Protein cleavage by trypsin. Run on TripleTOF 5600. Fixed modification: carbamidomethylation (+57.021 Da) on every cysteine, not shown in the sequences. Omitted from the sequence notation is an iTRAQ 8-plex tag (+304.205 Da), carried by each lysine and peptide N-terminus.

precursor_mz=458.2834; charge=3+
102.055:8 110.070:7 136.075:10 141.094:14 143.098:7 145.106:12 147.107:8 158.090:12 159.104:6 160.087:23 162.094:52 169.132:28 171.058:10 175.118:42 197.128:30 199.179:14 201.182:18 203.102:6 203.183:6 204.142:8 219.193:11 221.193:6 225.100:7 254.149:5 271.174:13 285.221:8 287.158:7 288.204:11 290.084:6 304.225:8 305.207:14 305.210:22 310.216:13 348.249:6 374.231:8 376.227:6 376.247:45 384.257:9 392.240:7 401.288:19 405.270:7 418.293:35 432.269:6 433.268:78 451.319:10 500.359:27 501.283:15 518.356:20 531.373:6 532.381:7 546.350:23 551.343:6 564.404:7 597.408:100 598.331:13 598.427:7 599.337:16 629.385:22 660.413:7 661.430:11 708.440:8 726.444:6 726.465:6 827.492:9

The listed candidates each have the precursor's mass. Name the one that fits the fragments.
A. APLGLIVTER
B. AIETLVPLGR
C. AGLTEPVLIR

AGLTEPVLIR (C).

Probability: 99%
Identified fragments:
175.118  y1 +R
288.204  y2 +I
401.288  y3 +L
500.359  y4 +V
597.408  y5 +P
726.444  y6 +E
827.492  y7 +T
376.247  b1 +A
433.268  b2 +G
546.350  b3 +L
158.090  y1-NH3
271.174  y2-NH3
384.257  y3-NH3
708.440  y6-H2O
629.385  b4-H2O
348.249  a1
405.270  a2
518.356  a3
169.132  int PV-CO
197.128  int PV
102.055  E immonium
305.210  cleaved tag